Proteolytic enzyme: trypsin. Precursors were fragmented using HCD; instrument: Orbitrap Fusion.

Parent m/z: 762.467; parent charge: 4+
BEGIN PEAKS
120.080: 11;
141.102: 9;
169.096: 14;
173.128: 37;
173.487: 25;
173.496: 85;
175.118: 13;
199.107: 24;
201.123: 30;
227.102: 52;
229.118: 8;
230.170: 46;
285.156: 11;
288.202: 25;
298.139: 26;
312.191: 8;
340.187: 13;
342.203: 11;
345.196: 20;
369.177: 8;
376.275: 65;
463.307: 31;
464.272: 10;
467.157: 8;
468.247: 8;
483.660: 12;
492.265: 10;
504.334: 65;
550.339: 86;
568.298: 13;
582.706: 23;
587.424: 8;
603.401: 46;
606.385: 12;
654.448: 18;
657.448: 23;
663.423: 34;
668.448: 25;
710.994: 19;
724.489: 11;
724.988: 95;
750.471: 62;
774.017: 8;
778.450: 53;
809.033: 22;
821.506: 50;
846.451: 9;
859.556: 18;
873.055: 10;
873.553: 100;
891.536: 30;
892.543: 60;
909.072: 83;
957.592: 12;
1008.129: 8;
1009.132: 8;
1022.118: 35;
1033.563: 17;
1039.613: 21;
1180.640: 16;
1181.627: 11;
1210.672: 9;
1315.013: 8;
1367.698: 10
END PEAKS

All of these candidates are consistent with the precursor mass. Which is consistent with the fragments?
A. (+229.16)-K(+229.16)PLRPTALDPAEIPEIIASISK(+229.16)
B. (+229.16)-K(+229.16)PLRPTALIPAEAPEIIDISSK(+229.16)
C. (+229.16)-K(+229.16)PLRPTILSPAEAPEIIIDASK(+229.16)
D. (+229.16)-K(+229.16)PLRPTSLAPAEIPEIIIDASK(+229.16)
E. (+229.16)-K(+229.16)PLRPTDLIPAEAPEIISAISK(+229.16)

(B)
Matched b and y fragment ions: 5 for A, 17 for B, 3 for C, 3 for D and 3 for E.

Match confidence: 99%
Ion assignments: internal PA-CO (141.102) | internal PA (169.096) | internal IS-CO (173.128) | internal PT (199.107) | internal IS (201.123) | internal PE (227.102) | internal ID (229.118) | whole tag (230.170) | internal PAE (298.139) | internal PEI (340.187) | internal IID (342.203) | internal PAEA (369.177) | y1 (376.275) | y2 (463.307) | b9^3+ (483.660) | y3 (550.339) | internal PEIID (568.298) | b12^3+ (582.706) | b1 (587.424) | b13^3+ (606.385) | y4 (663.423) | b8^2+ (668.448) | b9^2+ (724.988) | y5 (778.450) | b11^2+ (809.033) | b12^2+ (873.553) | y6 (891.536) | b13^2+ (909.072) | b14^2+ (957.592) | b15^2+ (1022.118)